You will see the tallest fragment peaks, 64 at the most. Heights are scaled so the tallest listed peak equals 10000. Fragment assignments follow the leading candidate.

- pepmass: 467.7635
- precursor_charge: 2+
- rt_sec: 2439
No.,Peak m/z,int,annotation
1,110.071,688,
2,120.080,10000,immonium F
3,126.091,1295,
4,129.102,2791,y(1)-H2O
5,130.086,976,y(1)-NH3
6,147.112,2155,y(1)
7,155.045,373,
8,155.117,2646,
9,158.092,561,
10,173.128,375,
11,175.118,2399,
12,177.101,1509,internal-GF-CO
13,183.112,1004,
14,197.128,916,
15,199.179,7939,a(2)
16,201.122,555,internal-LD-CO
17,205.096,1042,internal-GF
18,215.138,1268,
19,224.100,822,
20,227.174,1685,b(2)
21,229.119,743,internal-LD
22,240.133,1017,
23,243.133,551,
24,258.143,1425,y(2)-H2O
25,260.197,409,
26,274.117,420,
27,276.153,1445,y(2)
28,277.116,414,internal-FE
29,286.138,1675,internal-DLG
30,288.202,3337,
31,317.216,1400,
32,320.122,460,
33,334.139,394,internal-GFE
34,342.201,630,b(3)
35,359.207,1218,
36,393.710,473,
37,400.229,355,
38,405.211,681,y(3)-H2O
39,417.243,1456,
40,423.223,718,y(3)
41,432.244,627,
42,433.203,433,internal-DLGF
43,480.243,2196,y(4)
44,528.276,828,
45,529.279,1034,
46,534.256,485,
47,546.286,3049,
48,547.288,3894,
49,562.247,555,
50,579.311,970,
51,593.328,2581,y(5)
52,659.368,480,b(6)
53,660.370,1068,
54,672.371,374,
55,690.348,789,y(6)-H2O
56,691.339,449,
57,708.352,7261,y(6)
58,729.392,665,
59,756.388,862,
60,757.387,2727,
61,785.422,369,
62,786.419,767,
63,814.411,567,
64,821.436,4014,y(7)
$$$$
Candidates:
  ILDLGFEK - 0.99
PTMs: none; Chemical formula: C44H71N9O13; Theoretical neutral mass: 933.5171 Da; Error: -5.0 ppm; Explained intensity: 56%; Cleavages seen: 7 of 7; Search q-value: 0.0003; Stretches of unproven order: none

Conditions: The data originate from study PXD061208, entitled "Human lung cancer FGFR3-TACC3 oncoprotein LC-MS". Source species: Homo sapiens. Conditions of this sample: strain: A549; material: cell lysate immunoprecipitate; extract: anti-FLAG immunoprecipitation. The sample was digested using trypsin. Instrument = Orbitrap Exploris 480; fragmentation = HCD.